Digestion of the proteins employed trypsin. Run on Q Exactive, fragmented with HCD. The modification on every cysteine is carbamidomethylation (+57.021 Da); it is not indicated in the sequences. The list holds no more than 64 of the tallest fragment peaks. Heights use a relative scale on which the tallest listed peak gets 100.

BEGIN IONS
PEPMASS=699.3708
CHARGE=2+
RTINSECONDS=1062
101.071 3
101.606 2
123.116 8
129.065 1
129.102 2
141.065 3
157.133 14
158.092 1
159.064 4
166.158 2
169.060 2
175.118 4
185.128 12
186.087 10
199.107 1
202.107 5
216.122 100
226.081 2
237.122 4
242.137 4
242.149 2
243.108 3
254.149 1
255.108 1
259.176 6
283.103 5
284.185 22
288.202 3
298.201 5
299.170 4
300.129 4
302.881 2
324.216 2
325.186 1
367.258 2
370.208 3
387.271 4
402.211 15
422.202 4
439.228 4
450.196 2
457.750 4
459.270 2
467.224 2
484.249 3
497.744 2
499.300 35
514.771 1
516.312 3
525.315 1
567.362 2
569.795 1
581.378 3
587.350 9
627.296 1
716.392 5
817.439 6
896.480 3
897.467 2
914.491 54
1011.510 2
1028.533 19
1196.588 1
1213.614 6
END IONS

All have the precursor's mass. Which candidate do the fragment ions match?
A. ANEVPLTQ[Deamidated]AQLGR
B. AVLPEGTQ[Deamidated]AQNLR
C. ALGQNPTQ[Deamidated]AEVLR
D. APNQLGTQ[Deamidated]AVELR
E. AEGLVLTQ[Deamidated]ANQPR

The answer is C. Matching the b and y ions to the spectrum gives 2 for A, 2 for B, 16 for C, 6 for D and 1 for E.

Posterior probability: 99%
Peak annotations:
y1: 175.12
y2: 288.20
y3: 387.27
y4: 516.31
y5: 587.35
y6: 716.39
y7: 817.44
y8: 914.49
y8(2+): 457.75
y9: 1028.53
y9(2+): 514.77
y11: 1213.61
b2: 185.13
b3: 242.15
b4: 370.21
b5: 484.25
y1-NH3: 158.09
y8-H2O: 896.48
y8-NH3: 897.47
y9-NH3: 1011.51
y10-H2O(2+): 569.80
y11-NH3: 1196.59
b5-NH3: 467.22
a2: 157.13
int LGQ: 299.17
int GQN: 300.13
int PTQ[Deamidated]AEV: 627.30
Q immonium: 101.07